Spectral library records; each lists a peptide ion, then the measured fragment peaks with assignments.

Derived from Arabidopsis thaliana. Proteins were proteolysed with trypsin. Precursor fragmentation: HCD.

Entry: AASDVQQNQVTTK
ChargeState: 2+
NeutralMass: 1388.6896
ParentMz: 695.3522
MZ: [129.10,143.08,147.11,159.08,175.12,178.22,178.24,183.15,187.07,187.11,203.07,211.14,243.11,245.10,248.16,274.11,284.16,302.13,316.11,327.13,331.22,342.18,345.14,349.21,354.14,371.16,399.19,416.21,444.21,448.28,464.75,482.21,528.26,528.76,537.27,554.26,570.24,572.27,576.34,581.27,601.79,628.31,637.31,685.81,690.38,743.32,762.37,783.39,800.41,801.41,818.44,846.37,863.39,912.45,917.44,928.49,929.47,946.50,959.42,1045.56,1056.51,1073.52,1160.58,1247.63]
height: [21,41,20,17,23,74,100,17,21,11,12,9,8,7,15,7,9,11,9,17,22,7,32,45,7,11,7,12,11,19,8,9,7,8,74,8,10,7,9,8,7,7,41,8,26,18,8,9,10,24,38,23,8,8,10,9,40,43,8,22,16,10,9,14]
label: ["y1-H2O","b2","y1",null,null,null,null,null,null,null,null,null,null,null,"y2",null,null,"int. SDV",null,"b4-H2O",null,"int. NQV","b4","y3",null,"int. QQN",null,"a5","b5","y4","y8-H2O^2",null,null,null,null,"b6-H2O",null,"b6","y5",null,null,null,null,null,"y6",null,null,null,null,"y7-NH3","y7",null,null,null,null,"y8-H2O","y8-NH3","y8",null,"y9",null,null,"y10","y11"]
Estimated probability: 99%